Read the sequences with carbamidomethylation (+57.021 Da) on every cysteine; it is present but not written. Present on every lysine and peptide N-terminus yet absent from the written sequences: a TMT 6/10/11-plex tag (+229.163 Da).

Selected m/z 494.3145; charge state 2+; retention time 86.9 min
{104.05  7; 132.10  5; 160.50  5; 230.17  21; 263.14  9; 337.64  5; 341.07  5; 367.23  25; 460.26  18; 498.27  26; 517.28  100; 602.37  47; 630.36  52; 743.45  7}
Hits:
- TEGIILI | secure, 99%
PTMs: only the fixed ones
Error: -7.1 ppm
Matched intensity: 76%
Bond coverage: 5 of 6
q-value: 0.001
Source protein: Succinate--CoA ligase [ADP/GDP-forming] subunit alpha, mitochondrial (suclg1, Q66I58)
Organism: Danio rerio
Observed mass: 986.614 Da
Specificity: one end was not made by the enzyme
Ion assignments:
ion	m/z
y1	132.10
whole tag	230.17
b2	460.26
b3	517.28
a4	602.37
b4	630.36
b5	743.45

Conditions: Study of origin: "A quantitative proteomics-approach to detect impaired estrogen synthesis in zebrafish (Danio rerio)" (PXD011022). The specimen is from Danio rerio. The sample: material: liver; time: 21 days exposure. The proteins underwent trypsin digestion. Which instrument? Q Exactive.